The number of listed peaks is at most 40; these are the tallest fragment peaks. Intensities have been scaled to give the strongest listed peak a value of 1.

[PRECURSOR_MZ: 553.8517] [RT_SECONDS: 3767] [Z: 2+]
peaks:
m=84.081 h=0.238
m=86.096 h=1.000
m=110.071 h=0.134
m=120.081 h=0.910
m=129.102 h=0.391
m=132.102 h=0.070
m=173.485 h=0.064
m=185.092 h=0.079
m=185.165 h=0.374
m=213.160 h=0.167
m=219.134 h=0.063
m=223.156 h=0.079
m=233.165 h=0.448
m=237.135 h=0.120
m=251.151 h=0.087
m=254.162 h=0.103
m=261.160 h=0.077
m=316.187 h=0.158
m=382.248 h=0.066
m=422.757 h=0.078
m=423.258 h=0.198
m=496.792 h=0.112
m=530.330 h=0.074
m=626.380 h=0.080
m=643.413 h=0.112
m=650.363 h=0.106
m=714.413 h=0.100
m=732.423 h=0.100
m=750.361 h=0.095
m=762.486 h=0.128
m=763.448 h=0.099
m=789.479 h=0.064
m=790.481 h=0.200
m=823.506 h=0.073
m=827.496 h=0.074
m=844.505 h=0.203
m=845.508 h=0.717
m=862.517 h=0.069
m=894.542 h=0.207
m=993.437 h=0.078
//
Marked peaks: 86.096: imm. L/I, 185.165: a2+, 84.081: imm. K-NH3, 894.542: y8+, 844.505: b8-H2O+, 213.160: b2+, 110.071: imm. H, 422.757: b8-H2O++, 823.506: y7+, 132.102: y1+, 862.517: b8+, 382.248: y3+
First choice: VLADVKVHIL (confidence 0.99)
Formula: C52H91N13O13
Precursor error: +2.6 ppm
Share of listed intensity explained: 35%
Bond coverage: 5 of 9
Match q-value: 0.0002
Protein match: RNA-binding protein PNO1 (PNO1, Q9NRX1)
Location: 203-212
Organism: Homo sapiens
Residues the ladder does not order: V1-L2, D4-V7

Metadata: The sample originates from Homo sapiens. Recorded for this sample: run type: fraction series; strain: SK-N-MC expressing HLA-A*02:01; material: cells; health: Ewing sarcoma; treatment: interferon gamma; dose: 100 IU/mL; time: 24 h; extract: HLA class I peptides (bb7.2 immunoprecipitation); fraction: 4. Enzyme: none (no digestion step). Instrument: Orbitrap Fusion; fragmentation: HCD.